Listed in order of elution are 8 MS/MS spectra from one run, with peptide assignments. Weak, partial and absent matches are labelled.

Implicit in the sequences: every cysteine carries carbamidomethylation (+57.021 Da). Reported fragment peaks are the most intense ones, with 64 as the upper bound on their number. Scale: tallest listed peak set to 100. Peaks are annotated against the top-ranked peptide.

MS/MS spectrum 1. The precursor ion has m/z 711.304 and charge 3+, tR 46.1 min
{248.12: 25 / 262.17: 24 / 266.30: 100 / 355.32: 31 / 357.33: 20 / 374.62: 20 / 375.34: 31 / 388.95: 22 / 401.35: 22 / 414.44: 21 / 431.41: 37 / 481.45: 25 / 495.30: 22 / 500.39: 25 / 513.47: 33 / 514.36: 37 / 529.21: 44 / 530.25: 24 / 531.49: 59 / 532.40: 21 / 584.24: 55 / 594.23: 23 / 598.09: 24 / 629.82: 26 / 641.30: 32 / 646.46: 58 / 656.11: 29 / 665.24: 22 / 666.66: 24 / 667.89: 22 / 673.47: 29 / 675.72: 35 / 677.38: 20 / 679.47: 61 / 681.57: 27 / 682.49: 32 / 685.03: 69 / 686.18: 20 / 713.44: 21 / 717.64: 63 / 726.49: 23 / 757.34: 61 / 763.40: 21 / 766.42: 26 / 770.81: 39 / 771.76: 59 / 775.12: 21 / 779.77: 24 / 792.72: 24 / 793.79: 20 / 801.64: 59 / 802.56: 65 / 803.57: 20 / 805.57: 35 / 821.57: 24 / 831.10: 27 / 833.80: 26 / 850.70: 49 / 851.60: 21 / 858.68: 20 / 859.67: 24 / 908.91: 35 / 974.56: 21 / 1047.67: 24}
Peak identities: nothing assigned
Ranked matches: not identified

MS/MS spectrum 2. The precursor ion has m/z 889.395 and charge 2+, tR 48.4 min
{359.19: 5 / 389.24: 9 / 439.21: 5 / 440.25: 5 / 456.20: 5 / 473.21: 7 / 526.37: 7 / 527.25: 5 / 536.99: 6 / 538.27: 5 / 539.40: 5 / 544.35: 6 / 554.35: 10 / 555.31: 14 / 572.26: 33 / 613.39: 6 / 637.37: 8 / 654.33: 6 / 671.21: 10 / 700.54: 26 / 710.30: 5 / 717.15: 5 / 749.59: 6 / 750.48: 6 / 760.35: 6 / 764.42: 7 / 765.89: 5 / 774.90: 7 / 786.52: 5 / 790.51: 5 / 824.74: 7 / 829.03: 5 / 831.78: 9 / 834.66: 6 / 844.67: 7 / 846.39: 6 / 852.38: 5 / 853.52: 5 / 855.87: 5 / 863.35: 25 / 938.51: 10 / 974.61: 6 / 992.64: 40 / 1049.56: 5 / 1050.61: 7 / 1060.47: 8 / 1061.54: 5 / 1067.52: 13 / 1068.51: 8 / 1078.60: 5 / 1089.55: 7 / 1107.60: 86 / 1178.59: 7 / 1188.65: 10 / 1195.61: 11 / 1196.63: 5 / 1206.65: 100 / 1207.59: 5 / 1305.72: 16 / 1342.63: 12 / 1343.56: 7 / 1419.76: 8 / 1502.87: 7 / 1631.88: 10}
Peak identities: 1206.65 [y10+], 1107.60 [y9+], 992.64 [y8+], 572.26 [b5+], 700.54 [y6+], 863.35 [y7+], 1305.72 [y11+], 555.31 [b5-NH3+], 554.35 [b5-H2O+ or y9++], 1631.88 [b14+], 671.21 [b6+], 1188.65 [y10-H2O+], 831.78 [y14++], 389.24 [y3+], 1419.76 [y12+], 1060.47 [b9-H2O+], 1089.55 [y9-H2O+], 774.90 [y13++], 1502.87 [b13+], 473.21 [b4+], 526.37 [y4+], 1050.61 [a9+], 613.39 [y5+], 974.61 [y8-H2O+], 544.35 [a5+], 846.39 [y7-NH3+], 654.33 [b6-NH3+], 456.20 [b4-NH3+], 786.52 [b7+], 1207.59 [y10+ iso1], 1078.60 [b9+], 359.19 [b3+]
Ranked matches:
- DNENVVN(deam)EYSSHLEK (high, 99%)
Backbone bonds with an ion: 14 of 14

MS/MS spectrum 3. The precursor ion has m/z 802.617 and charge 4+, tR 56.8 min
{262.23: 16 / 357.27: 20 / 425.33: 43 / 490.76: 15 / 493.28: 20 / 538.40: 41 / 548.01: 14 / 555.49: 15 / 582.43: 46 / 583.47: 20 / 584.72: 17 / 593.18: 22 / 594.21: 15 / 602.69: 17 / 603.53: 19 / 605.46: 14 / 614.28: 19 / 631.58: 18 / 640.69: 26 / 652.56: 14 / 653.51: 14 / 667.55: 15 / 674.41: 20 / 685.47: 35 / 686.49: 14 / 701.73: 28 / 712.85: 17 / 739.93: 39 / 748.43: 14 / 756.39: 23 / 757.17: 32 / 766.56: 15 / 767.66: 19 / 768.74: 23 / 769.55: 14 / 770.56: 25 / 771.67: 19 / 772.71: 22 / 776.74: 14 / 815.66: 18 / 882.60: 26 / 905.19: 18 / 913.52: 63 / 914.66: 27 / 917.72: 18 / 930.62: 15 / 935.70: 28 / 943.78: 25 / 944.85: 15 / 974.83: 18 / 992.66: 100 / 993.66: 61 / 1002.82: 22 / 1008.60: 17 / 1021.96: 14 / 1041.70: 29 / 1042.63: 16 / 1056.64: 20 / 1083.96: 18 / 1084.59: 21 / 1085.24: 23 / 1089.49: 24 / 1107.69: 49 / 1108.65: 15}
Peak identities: 992.66 [y8+], 913.52 [b8+], 993.66 [y8+ iso1], 1107.69 [y9+], 582.43 [b5+], 425.33 [y3+], 538.40 [y4+], 685.47 [y5+], 1041.70 [b9+], 935.70 [y7+], 914.66 [b8+ iso1], 1002.82 [y18++], 583.47 [b5+ iso1], 631.58 [b11++], 1042.63 [b9+ iso1], 262.23 [y2+], 686.49 [y5+ iso1]
Ranked matches:
- ARQPESEDKYGTTTSQLDADGSYFLYSR with a sodium ion in place of a proton (+21.982 Da); the site is not settled (fairly high, 90%)

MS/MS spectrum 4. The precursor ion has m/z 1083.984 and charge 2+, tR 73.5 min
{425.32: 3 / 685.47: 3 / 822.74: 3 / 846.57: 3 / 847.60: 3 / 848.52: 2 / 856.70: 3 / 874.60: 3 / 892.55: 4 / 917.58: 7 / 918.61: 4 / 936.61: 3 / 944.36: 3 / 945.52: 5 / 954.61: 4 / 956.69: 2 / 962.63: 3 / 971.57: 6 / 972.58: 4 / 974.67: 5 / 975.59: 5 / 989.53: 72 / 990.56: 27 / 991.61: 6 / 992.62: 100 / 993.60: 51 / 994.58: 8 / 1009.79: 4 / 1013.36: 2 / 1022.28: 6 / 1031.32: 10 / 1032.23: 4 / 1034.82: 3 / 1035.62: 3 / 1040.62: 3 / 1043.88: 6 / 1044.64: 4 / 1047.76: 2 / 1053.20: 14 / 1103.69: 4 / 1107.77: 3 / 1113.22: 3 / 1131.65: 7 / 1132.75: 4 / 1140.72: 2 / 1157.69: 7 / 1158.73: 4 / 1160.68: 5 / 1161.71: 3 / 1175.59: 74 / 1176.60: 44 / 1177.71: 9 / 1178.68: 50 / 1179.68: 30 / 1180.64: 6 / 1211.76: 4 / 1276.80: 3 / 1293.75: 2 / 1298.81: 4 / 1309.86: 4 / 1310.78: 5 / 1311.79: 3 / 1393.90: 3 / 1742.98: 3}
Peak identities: nothing assigned
Ranked matches: unknown

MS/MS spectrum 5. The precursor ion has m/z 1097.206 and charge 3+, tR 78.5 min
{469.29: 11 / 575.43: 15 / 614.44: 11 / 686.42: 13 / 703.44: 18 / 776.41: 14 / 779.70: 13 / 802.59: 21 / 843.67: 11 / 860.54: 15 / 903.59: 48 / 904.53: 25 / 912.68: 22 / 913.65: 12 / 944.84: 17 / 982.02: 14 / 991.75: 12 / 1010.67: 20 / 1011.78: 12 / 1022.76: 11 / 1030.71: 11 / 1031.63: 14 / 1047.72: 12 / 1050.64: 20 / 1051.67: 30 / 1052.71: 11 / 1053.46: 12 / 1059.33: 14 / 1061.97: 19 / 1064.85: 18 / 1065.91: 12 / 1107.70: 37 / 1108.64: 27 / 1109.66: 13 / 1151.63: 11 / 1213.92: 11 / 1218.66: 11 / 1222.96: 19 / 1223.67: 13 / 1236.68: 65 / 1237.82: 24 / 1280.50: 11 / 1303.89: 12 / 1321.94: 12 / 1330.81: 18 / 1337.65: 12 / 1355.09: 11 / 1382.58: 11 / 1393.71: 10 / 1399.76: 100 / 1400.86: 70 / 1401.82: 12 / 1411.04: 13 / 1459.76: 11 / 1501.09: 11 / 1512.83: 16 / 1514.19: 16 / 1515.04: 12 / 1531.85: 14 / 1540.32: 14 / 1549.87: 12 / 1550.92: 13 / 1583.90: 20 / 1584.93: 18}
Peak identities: 1399.76 [y12+], 1400.86 [y12+ iso1], 1236.68 [y11+], 903.59 [y8+], 1107.70 [y10+], 1108.64 [y10+ iso1], 904.53 [y8+ iso1], 1237.82 [y11+ iso1], 802.59 [y7+], 1583.90 [y14+], 1050.64 [y9+], 1222.96 [y21++], 1584.93 [y14+ iso1], 703.44 [y6+], 1330.81 [b11+], 1512.83 [y13+], 575.43 [y5+], 779.70 [b13++], 686.42 [y6-NH3+], 1280.50 [y22++], 1030.71 [b8+], 1218.66 [y11-H2O+]
Ranked matches:
- LLIEMEDWKGDKVM(ox)AIYEGFTVQNEANK with an M+2 precursor (high, 98%)
Backbone bonds with an ion: 15 of 27

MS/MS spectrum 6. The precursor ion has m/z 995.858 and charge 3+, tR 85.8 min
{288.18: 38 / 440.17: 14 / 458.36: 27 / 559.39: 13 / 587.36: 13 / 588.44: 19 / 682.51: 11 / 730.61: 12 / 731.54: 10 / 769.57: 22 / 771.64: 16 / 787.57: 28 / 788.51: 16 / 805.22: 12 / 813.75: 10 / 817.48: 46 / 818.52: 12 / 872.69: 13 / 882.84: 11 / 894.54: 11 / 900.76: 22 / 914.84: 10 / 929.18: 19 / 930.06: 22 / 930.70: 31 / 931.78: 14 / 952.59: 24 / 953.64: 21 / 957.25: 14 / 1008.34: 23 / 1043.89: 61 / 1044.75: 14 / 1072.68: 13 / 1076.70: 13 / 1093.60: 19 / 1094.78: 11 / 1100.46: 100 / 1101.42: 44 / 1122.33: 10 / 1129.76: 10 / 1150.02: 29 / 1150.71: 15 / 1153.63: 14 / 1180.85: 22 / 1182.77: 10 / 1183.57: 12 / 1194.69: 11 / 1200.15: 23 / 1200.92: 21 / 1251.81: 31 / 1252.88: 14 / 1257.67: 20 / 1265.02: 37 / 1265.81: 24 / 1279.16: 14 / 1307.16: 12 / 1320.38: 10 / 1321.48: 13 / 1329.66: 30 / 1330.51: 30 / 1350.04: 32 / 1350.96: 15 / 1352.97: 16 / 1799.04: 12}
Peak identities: nothing assigned
Ranked matches: no reliable match

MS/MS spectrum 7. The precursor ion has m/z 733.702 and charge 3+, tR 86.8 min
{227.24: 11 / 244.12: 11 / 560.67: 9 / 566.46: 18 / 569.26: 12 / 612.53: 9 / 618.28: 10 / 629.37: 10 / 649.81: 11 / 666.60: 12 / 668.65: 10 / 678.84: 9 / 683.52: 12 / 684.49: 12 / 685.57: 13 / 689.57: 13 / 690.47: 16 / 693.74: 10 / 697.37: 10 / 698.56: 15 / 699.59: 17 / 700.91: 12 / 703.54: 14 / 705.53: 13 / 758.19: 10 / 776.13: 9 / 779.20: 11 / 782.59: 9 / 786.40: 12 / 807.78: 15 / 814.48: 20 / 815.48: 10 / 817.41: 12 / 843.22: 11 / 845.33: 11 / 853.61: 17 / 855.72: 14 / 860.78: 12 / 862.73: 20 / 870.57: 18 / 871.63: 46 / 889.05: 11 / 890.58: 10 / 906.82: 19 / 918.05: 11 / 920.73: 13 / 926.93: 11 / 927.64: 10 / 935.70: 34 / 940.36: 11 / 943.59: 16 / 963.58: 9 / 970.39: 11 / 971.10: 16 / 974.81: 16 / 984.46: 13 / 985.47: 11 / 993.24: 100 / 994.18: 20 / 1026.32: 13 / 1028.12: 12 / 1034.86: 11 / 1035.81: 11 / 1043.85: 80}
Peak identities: 993.24 [y17++], 1043.85 [y18++], 871.63 [y15++], 935.70 [y16++], 814.48 [y7+ or b14++], 943.59 [y8+], 685.57 [y6+], 786.40 [y13++], 940.36 [b8-H2O+], 843.22 [y14++], 758.19 [b13++]
Ranked matches:
- ITDQGLEYVAQEELLALQK + a potassium ion in place of a proton (+37.956 Da) (site open) (fairly high, 90%)
Protein's organism: Ovis aries

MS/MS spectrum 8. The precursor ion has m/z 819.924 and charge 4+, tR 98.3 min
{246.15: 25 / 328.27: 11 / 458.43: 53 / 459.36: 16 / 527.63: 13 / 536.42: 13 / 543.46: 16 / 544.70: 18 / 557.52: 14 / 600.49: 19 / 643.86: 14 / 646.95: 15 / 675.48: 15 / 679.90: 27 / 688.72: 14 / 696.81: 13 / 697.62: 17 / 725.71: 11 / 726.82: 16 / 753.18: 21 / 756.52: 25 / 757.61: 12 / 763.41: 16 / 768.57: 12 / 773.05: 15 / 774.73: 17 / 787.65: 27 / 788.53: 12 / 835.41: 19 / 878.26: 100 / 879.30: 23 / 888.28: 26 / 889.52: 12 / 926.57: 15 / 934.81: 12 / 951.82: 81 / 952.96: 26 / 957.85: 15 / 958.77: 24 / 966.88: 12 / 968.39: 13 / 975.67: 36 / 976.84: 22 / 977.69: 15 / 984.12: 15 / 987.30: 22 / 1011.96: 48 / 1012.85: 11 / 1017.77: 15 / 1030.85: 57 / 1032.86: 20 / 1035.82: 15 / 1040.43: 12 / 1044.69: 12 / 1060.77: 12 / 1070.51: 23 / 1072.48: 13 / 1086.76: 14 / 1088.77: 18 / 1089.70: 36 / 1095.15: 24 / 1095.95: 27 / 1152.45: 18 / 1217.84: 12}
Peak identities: nothing assigned
Ranked matches: unidentified

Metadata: The biological source of the sample is Ovis aries. The study examines how chronic oral bisphenol S exposure (0 or 50 µg/kg/day) affects the granulosa cell proteome of ewes on restricted or well-fed diets, in a 2x2 design with 4 pooled biological replicates per group. Recorded for this sample: strain: Ile-de-France; material: granulosa cells from preovulatory follicles; fraction: gel band 2. Peptides were produced with trypsin as the protease. The data come from LTQ Orbitrap Velos. Low-resolution MS/MS; allow 0.5 m/z on fragment masses.